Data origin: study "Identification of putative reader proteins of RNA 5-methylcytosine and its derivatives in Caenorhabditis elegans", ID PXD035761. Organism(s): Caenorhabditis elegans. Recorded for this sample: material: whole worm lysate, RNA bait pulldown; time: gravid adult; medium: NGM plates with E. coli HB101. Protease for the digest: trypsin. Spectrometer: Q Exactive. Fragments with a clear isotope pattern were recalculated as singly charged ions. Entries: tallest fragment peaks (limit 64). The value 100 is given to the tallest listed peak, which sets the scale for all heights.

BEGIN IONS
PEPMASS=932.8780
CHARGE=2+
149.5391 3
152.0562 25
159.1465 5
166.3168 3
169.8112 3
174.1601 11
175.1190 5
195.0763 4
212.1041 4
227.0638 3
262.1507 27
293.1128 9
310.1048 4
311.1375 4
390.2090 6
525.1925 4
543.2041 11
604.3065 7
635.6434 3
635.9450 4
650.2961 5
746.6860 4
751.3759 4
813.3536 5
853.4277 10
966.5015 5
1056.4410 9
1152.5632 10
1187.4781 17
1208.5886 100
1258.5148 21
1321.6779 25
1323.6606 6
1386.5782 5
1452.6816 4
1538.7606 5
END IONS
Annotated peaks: 175.12 (y1+ +R); 390.21 (y3+ +SQ); 650.30 (y5+ +ME); 813.35 (y6+ +Y); 1056.44 (y8+ +NE); 1187.48 (y9+ +M); 1258.51 (y10+ +A); 1386.58 (y11+ +Q)
Peptide: DAYEQAMNEYMESQR (confident)
Mods: none
Calculated monoisotopic mass: 1863.7404 Da
Error: +0.6 ppm
Explained intensity: 19%
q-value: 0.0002
Species: Caenorhabditis elegans
Observed mass: 1863.741 Da